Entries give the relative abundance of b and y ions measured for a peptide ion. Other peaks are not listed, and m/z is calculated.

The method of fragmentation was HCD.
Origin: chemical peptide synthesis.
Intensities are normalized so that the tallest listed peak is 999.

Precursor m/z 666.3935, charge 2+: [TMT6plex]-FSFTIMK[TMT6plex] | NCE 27
376.276 -- 819 [y1]
377.239 -- 999 [b1]
464.271 -- 490 [b2]
507.316 -- 639 [y2]
611.339 -- 340 [b3]
620.400 -- 420 [y3]
712.387 -- 260 [b4]
721.448 -- 320 [y4]
825.471 -- 180 [b5]
955.548 -- 210 [y6]

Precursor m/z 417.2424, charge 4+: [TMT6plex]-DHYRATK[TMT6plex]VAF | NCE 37
166.086 -- 999 [y1]
237.123 -- 172 [y2]
241.632 -- 57 [b2++]
267.812 -- 34 [b4+++]
291.491 -- 23 [b5+++]
325.173 -- 46 [b6+++]
345.197 -- 666 [b1]
401.214 -- 149 [b4++]
436.732 -- 46 [b5++]
444.259 -- 987 [b7+++]
477.282 -- 390 [b8+++]
482.256 -- 368 [b2]
487.256 -- 80 [b6++]
500.961 -- 103 [b9+++]
592.853 -- 57 [y8++]
645.319 -- 80 [b3]
665.885 -- 34 [b7++]
973.505 -- 57 [b6]

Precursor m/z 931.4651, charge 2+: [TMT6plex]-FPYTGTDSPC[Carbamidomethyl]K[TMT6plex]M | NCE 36
377.239 -- 999 [b1]
474.291 -- 60 [b2]
507.316 -- 110 [y2]
637.355 -- 80 [b3]
667.347 -- 40 [y3]
738.402 -- 50 [b4]
743.349 -- 40 [y11++]
764.400 -- 350 [y4]
795.424 -- 20 [b5]
851.432 -- 400 [y5]
856.940 -- 20 [b11++]
896.472 -- 20 [b6]
966.459 -- 50 [y6]
1011.498 -- 130 [b7]
1067.506 -- 30 [y7]
1098.531 -- 30 [b8]
1124.528 -- 80 [y8]
1225.575 -- 70 [y9]
1388.639 -- 20 [y10]
1485.692 -- 80 [y11]

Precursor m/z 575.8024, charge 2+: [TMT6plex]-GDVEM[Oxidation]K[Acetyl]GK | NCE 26
147.113 -- 370 [y1]
204.134 -- 999 [y2]
374.240 -- 559 [y3]
402.219 -- 619 [b2]
501.287 -- 450 [b3]
502.750 -- 130 [b7++]
521.275 -- 450 [y4]
630.330 -- 929 [b4]
749.386 -- 210 [y6]
777.365 -- 410 [b5]
947.471 -- 470 [b6]
1004.492 -- 360 [b7]

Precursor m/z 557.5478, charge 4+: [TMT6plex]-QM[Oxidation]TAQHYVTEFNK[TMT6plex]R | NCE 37
120.081 -- 40 [immonium F]
175.119 -- 110 [y1]
358.229 -- 110 [b1]
397.248 -- 170 [y4++]
461.769 -- 30 [y5++]
471.737 -- 80 [b6++]
474.928 -- 180 [y9+++]
505.264 -- 70 [b2]
512.293 -- 240 [y6++]
541.293 -- 50 [y11+++]
553.269 -- 60 [b7++]
561.827 -- 639 [y7++]
574.976 -- 10 [y12+++]
602.803 -- 20 [b8++]
606.312 -- 100 [b3]
643.359 -- 999 [y8++]
677.349 -- 150 [b4]
711.888 -- 370 [y9++]
717.848 -- 10 [b10++]
775.917 -- 60 [y10++]
793.488 -- 20 [y4]
805.408 -- 200 [b5]
811.436 -- 30 [y11++]
861.960 -- 20 [y12++]
922.531 -- 20 [y5]
1023.578 -- 50 [y6]
1122.647 -- 40 [y7]
1285.710 -- 30 [y8]

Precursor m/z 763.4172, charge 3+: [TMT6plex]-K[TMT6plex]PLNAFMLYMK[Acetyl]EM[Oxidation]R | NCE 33
175.119 -- 120 [y1]
294.218 -- 300 [b1++]
322.154 -- 110 [y2]
342.744 -- 30 [b2++]
376.675 -- 30 [y5++]
399.286 -- 140 [b3++]
451.197 -- 40 [y3]
456.308 -- 450 [b4++]
458.207 -- 30 [y6++]
491.826 -- 689 [b5++]
514.749 -- 10 [y7++]
565.360 -- 999 [b6++]
587.428 -- 230 [b1]
621.302 -- 70 [y4]
630.881 -- 849 [b7++]
687.423 -- 589 [b8++]
752.343 -- 120 [y5]
768.954 -- 220 [b9++]
797.565 -- 20 [b3]
834.474 -- 50 [b10++]
851.412 -- 230 [y13++]
911.608 -- 30 [b4]
915.406 -- 120 [y6]
919.527 -- 50 [b11++]
982.645 -- 20 [b5]
984.049 -- 50 [b12++]
1028.490 -- 60 [y7]
1057.566 -- 10 [b13++]
1129.713 -- 40 [b6]
1159.531 -- 50 [y8]
1260.754 -- 30 [b7]
1306.599 -- 20 [y9]
1373.838 -- 20 [b8]
1377.636 -- 10 [y10]

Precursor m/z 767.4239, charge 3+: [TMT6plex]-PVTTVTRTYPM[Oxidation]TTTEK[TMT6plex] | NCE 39
376.276 -- 908 [y1]
426.291 -- 545 [b2]
492.806 -- 363 [b7++]
505.318 -- 454 [y2]
526.778 -- 182 [y7++]
527.339 -- 182 [b3]
543.329 -- 182 [b8++]
606.366 -- 636 [y3]
624.861 -- 182 [b9++]
628.387 -- 363 [b4]
707.414 -- 999 [y4]
727.455 -- 454 [b5]
808.461 -- 545 [y5]
828.503 -- 272 [b6]
1052.550 -- 182 [y7]

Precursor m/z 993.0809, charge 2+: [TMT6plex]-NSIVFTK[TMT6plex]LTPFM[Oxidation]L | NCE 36
279.137 -- 120 [y2]
344.213 -- 200 [b1]
426.206 -- 40 [y3]
431.245 -- 360 [b2]
523.258 -- 130 [y4]
544.329 -- 390 [b3]
624.306 -- 20 [y5]
624.889 -- 450 [b7++]
643.398 -- 360 [b4]
681.431 -- 529 [b8++]
731.955 -- 999 [b9++]
780.482 -- 20 [b10++]
790.466 -- 190 [b5]
854.016 -- 280 [b11++]
891.514 -- 120 [b6]
927.534 -- 40 [b12++]
1094.648 -- 40 [y7]
1248.772 -- 80 [b7]
1342.764 -- 20 [y9]
1361.856 -- 90 [b8]
1462.903 -- 80 [b9]

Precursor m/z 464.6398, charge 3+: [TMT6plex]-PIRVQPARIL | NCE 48
132.102 -- 307 [y1]
245.186 -- 166 [y2]
285.192 -- 64 [y5++]
298.708 -- 679 [b3++]
327.223 -- 243 [b1]
348.242 -- 218 [b4++]
401.287 -- 141 [y3]
412.271 -- 999 [b5++]
440.307 -- 999 [b2]
460.798 -- 307 [b6++]
472.324 -- 282 [y4]
476.806 -- 51 [y8++]
496.316 -- 410 [b7++]
533.348 -- 38 [y9++]
569.377 -- 948 [y5]
596.408 -- 38 [b3]
695.477 -- 102 [b4]
697.436 -- 179 [y6]
796.504 -- 205 [y7]
991.625 -- 38 [b7]

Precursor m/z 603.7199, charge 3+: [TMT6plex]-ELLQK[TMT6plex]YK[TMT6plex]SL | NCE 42
359.213 -- 999 [b1]
472.297 -- 659 [b2]
535.852 -- 210 [b5++]
548.860 -- 90 [y5++]
576.392 -- 310 [y3]
585.381 -- 470 [b3]
612.889 -- 200 [y6++]
617.384 -- 120 [b6++]
669.431 -- 230 [y7++]
713.440 -- 300 [b4]
725.974 -- 240 [y8++]
739.455 -- 370 [y4]
1096.713 -- 80 [y5]
1224.772 -- 40 [y6]

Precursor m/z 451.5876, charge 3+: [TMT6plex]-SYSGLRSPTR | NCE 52
175.119 -- 999 [y1]
187.113 -- 30 [y3++]
276.167 -- 110 [y2]
317.202 -- 679 [b1]
373.219 -- 230 [y3]
447.256 -- 70 [b6++]
460.251 -- 210 [y4]
480.266 -- 390 [b2]
539.298 -- 200 [b8++]
567.298 -- 310 [b3]
624.319 -- 280 [b4]
737.403 -- 40 [b5]